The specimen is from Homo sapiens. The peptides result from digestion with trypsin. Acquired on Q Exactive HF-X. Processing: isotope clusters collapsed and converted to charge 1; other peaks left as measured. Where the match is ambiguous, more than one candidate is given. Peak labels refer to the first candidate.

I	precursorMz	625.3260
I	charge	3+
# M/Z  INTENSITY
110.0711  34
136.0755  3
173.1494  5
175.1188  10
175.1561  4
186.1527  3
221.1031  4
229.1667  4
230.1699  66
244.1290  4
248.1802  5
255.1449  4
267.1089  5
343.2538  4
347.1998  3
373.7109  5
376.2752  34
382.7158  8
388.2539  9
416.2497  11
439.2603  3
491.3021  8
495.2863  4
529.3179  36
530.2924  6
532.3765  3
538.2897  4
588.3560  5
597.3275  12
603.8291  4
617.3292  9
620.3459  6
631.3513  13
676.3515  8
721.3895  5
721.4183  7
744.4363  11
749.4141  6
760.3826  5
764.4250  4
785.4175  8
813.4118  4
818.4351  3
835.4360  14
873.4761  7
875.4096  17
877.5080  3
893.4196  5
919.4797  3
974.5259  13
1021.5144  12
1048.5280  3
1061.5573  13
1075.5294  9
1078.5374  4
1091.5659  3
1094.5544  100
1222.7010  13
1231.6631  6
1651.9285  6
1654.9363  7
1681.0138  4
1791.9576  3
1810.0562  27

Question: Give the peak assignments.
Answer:
- 175.1188: y(1)
- 631.3513: y(5)
- 744.4363: y(6)
- 873.4761: y(7)
- 974.5259: y(8)
- 1061.5573: y(9)
- 343.2538: b(1)
- 529.3179: b(3)
- 676.3515: b(4)
- 813.4118: b(5)
- 749.4141: b(5)-CH4SO
- 785.4175: a(5)
- 110.0711: immonium H
- 230.1699: whole tag

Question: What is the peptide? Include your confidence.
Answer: [+229.1629]-LADM[+15.9949]HSTEISLQQR
ID confidence: 0.99